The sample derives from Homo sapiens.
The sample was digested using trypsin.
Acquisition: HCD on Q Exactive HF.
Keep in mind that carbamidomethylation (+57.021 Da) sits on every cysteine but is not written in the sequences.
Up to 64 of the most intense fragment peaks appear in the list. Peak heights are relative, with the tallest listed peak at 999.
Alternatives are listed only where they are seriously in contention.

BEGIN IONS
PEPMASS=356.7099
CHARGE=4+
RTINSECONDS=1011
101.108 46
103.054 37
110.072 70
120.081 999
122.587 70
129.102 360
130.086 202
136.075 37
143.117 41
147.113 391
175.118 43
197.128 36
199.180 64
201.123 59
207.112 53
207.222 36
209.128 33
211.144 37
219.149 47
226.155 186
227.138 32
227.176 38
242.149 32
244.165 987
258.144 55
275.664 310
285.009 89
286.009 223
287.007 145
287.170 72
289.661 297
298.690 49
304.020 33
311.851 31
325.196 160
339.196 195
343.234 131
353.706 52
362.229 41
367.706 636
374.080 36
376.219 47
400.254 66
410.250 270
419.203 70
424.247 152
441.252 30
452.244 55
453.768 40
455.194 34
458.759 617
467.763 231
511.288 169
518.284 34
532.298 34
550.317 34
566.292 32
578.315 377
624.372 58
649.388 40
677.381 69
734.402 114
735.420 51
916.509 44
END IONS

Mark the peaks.
147.113 -> y1 +K, 244.165 -> y2 +P, 122.587 -> y2++, 343.234 -> y3 +V, 441.252 -> b4, 578.315 -> b5 +H, 289.661 -> b5++, 677.381 -> b6 +V, 339.196 -> b6++, 734.402 -> b7 +G, 367.706 -> b7++, 424.247 -> b8++ +I, 467.763 -> b9++ +S, 129.102 -> y1-H2O, 130.086 -> y1-NH3, 226.155 -> y2-H2O, 227.138 -> y2-NH3, 916.509 -> b9-H2O, 458.759 -> b9-H2O++, 532.298 -> b10-H2O++, 550.317 -> a5, 649.388 -> a6, 197.128 -> internal VP, 201.123 -> internal IS, 258.144 -> internal GIS, 101.108 -> imm K, 110.072 -> imm H, 120.081 -> imm F

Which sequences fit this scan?
1) LRNGHVGISFVPK - high